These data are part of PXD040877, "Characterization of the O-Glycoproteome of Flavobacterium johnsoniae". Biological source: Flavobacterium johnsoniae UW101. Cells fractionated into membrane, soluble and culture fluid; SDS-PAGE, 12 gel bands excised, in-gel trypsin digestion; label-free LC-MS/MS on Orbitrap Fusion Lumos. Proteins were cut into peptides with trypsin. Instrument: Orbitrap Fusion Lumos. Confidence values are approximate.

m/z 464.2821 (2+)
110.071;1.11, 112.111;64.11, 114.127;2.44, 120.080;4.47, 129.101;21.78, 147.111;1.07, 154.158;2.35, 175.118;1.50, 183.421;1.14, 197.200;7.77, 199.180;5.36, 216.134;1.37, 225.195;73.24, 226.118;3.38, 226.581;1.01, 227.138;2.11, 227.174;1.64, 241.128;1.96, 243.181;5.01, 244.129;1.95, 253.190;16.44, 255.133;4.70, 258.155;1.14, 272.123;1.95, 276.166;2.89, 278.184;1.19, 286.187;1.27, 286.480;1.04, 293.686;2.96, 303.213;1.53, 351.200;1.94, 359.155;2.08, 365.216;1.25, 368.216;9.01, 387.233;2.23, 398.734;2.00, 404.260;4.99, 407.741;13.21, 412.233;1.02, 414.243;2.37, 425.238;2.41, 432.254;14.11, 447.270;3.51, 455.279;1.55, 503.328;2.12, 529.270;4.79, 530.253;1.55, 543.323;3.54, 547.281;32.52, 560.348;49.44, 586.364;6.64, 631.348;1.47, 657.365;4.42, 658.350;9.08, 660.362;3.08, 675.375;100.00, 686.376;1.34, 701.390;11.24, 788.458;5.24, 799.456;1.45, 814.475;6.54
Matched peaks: no assignments
Potential peptides: unidentified
Measured neutral mass: 926.550 Da